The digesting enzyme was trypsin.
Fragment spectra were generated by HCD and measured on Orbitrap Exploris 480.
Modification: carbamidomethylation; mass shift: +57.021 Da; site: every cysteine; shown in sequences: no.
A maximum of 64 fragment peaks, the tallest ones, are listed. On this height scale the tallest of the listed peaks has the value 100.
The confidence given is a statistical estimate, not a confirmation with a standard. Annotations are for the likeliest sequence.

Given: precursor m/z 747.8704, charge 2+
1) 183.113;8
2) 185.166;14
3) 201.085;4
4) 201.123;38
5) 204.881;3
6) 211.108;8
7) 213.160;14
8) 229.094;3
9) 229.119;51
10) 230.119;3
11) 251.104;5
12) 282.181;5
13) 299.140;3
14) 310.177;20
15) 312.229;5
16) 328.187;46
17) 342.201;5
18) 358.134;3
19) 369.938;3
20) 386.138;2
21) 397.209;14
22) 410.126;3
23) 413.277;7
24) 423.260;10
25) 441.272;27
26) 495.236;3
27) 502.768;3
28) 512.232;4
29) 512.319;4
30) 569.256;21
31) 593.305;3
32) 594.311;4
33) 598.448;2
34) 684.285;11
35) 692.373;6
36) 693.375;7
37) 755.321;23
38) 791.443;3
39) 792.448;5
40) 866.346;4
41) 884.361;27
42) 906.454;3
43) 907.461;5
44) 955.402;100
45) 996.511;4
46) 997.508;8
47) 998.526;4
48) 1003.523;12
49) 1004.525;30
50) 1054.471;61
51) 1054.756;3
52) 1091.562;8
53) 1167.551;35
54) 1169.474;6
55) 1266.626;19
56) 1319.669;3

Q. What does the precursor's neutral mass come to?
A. (m/z − 1.00728) × 2 = 1493.726 Da.

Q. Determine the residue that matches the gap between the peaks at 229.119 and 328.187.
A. Observed 99.068, residue mass 99.068, matched to valine (V).

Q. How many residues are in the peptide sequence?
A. 14 residues.

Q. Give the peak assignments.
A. internal VL-CO 185.166 | internal AE 201.085 | a2 201.123 | b2-H2O 211.108 | internal VL 213.160 | b2 229.119 | internal SY 251.104 | y2 310.177 | internal VVL 312.229 | b3 328.187 | y3 397.209 | a4 413.277 | b4-H2O 423.260 | b4 441.272 | y4 512.232 | y5 569.256 | y6 684.285 | y7 755.321 | y8-H2O 866.346 | y8 884.361 | y9 955.402 | y10 1054.471 | y11 1167.551 | y12 1266.626

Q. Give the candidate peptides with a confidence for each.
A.
- EVVLVAEADGDSYK 99%